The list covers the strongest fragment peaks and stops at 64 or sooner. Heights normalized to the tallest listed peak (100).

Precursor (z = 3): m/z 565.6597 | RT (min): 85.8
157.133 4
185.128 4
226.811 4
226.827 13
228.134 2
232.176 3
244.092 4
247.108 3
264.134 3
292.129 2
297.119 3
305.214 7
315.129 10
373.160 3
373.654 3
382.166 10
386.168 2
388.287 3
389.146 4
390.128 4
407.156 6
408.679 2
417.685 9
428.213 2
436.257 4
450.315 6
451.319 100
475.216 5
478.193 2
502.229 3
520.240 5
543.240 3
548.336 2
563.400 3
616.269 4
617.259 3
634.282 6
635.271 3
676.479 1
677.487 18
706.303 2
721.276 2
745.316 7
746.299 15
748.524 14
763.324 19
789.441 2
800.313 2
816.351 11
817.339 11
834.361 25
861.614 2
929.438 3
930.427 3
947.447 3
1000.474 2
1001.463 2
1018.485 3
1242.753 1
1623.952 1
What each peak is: 451.319 = y1, 677.487 = y3, 748.524 = y4, 861.614 = y5, 292.129 = b2, 407.156 = b3, 520.240 = b4, 634.282 = b5, 763.324 = b6, 834.361 = b7, 947.447 = b8, 1018.485 = b9, 389.146 = b3-H2O, 390.128 = b3-NH3, 502.229 = b4-H2O, 616.269 = b5-H2O, 617.259 = b5-NH3, 745.316 = b6-H2O, 746.299 = b6-NH3, 816.351 = b7-H2O, 817.339 = b7-NH3, 929.438 = b8-H2O, 930.427 = b8-NH3, 1000.474 = b9-H2O, 1001.463 = b9-NH3, 264.134 = a2, 157.133 = internal AI-CO, 185.128 = internal AI, 228.134 = internal IN, 244.092 = internal NE, 297.119 = internal NEA-H2O, 315.129 = internal NEA, 428.213 = internal INEA, 305.214 = whole tag
Peptide matches:
  QYDINEAIALLK(+304.21) | 0.99
Modifications: a TMTpro tag on K12
Molecular formula: C71[13C]7H128N16[15N]2O23
Calculated monoisotopic mass: 1693.9575 Da
Explained intensity: 77%
Backbone bonds with an ion: 9 of 11
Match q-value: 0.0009

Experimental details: Enzyme: trypsin. Instrument of acquisition: Orbitrap Fusion Lumos.